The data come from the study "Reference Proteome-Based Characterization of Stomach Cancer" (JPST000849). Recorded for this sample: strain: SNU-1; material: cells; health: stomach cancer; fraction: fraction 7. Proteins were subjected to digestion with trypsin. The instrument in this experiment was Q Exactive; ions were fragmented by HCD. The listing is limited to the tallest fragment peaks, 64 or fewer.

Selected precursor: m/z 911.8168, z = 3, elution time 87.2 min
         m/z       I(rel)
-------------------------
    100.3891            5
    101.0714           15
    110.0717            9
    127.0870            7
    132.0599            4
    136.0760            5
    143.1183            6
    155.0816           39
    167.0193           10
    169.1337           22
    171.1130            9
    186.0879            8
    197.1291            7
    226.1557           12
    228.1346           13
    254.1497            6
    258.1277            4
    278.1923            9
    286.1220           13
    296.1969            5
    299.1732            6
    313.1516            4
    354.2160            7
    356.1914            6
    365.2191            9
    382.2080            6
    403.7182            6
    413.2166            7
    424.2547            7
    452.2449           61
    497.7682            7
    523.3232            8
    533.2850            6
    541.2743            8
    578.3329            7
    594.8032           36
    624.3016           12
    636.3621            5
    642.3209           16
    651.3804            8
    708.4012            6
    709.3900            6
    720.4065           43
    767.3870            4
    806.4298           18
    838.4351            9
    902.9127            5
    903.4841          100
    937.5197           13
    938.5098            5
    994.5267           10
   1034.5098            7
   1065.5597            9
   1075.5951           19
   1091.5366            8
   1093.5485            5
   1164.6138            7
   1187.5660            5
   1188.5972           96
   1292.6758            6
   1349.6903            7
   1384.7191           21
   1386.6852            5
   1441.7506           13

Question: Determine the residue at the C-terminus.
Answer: R (arginine).

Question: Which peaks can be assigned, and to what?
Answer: 101.0714 (Imm-Q); 127.0870 (internal GP-28); 143.1183 (a2); 155.0816 (internal GP); 169.1337 (internal PV-28); 171.1130 (b2); 186.0879 (internal QG); 197.1291 (internal PV); 228.1346 (internal VQ); 254.1497 (internal GPV); 278.1923 (y2); 286.1220 (internal PGM); 296.1969 (internal PVV); 299.1732 (b3); 356.1914 (b4); 382.2080 (internal VQGP); 403.7182 (y7(2+)); 413.2166 (b5); 424.2547 (internal PVVGA); 452.2449 (y8(2+)); 523.3232 (internal PVVGAV); 541.2743 (b7); 578.3329 (y5); 594.8032 (y11(2+)); 624.3016 (b8-18); 642.3209 (b8); 806.4298 (y7); 838.4351 (b10); 903.4841 (y8); 937.5197 (b11); 994.5267 (b12); 1034.5098 (y9); 1065.5597 (b13); 1091.5366 (y10); 1188.5972 (y11); 1292.6758 (b15); 1349.6903 (b16); 1384.7191 (y13); 1441.7506 (y14)

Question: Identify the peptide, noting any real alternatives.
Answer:
  AVQGGGATPVVGAVQGPVPGMPPMTQAPR(+6.02) (confidence 0.99)

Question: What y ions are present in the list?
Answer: y2, y5, y7, y8, y9, y10, y11, y13 and y14.

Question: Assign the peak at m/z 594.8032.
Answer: mz=594.8032; ion=y11(2+); description=the last 11 residues (PGMPPMTQAPR), charge 2+

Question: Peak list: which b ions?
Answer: b2, b3, b4, b5, b7, b8, b10, b11, b12, b13, b15 and b16.

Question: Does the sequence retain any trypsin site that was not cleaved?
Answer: Missed sites: 0.